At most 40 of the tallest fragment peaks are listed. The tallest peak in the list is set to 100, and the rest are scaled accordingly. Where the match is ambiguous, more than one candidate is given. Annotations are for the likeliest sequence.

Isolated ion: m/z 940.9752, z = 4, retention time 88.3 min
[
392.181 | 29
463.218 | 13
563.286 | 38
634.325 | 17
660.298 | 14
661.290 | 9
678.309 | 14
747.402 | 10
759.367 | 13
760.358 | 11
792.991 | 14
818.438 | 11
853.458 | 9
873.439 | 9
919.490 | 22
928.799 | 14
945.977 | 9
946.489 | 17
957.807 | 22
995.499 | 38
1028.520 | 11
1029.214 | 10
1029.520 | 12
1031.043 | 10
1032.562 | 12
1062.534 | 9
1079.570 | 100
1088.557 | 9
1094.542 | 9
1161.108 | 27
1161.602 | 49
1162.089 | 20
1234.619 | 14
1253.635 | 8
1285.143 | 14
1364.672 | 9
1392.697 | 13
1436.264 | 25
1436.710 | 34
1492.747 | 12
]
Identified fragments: 563.286 [y5], 634.325 [y6 +A], 747.402 [y7 +L], 818.438 [y8 +A], 919.490 [y9 +T], 1031.043 [y19^2], 1079.570 [y20^2 +P], 1161.108 [y21^2 +Y], 1234.619 [y22^2 +M(ox)], 1285.143 [y23^2 +T], 1392.697 [y26^2 +GGT], 928.799 [y26^3], 957.807 [y27^3 +S], 1492.747 [y28^2 +L], 995.499 [y28^3], 1028.520 [y29^3 +V], 392.181 [b3 +DLY], 463.218 [b4 +A], 678.309 [b6 +NT], 660.298 [b6-18], 759.367 [b7-18], 873.439 [b8-17], 1161.602 [y21^2 iso1]
Call: DLYANTVLSGGTTM(ox)YPGIADRMQKEITALAPSTMK
Confidence: uncertain
Close rivals: DLYANTVLSGGTTM(ox)YPGLADRMQKEITALAPSTMK, uncertain
Measured neutral mass: 3759.872 Da

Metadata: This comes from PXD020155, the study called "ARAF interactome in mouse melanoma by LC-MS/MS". In terms of species, the sample is from Mus musculus. Sample conditions: strain: NRAS-mutated mouse melanoma cells; material: cultured melanoma cells; medium: HAM F-12 with 10% fetal bovine serum; extract: anti-ARAF immunoprecipitation, on-bead tryptic digest. Protein cleavage by trypsin. For these measurements the instrument was Q Exactive HF-X and fragmentation was done by HCD.